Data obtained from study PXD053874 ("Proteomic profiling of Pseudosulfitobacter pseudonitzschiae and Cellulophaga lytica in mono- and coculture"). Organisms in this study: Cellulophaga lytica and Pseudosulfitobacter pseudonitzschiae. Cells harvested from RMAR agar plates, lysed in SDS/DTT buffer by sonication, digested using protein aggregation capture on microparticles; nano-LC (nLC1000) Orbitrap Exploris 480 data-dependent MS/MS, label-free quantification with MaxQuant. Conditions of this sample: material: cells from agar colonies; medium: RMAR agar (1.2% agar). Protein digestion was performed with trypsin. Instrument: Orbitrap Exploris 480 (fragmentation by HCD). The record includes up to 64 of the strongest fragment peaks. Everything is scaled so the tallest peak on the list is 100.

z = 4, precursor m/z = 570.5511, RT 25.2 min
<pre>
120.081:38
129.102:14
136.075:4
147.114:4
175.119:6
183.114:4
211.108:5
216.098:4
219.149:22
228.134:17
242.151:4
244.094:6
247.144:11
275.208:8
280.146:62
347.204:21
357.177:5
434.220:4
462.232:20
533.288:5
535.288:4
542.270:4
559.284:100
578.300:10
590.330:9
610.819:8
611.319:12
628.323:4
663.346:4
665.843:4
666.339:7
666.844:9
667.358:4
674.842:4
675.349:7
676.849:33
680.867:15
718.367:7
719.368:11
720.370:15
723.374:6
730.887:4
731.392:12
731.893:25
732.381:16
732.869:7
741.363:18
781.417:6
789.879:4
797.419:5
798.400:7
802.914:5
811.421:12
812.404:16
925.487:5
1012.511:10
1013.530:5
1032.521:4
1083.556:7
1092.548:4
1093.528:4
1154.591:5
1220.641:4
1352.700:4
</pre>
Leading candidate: KTNFVKNQLTGEFGGVPDTAR - fairly high, 90%
Theoretical neutral mass: 2278.1706 Da; Share of listed intensity explained: 40%; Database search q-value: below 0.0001; From protein: Aconitate hydratase A (Celly_0466, F0R9H9); Order not fixed by the main ion series: K1-V5, K6-E12, F13-G15, T19-A20
Ions assigned: immonium F 120.081; y1 175.119; y5++ 280.146; y3 347.204; y4 462.232; y5 559.284; b5 590.330; b12++ 680.867; b15-NH3++ 802.914; b15++ 811.421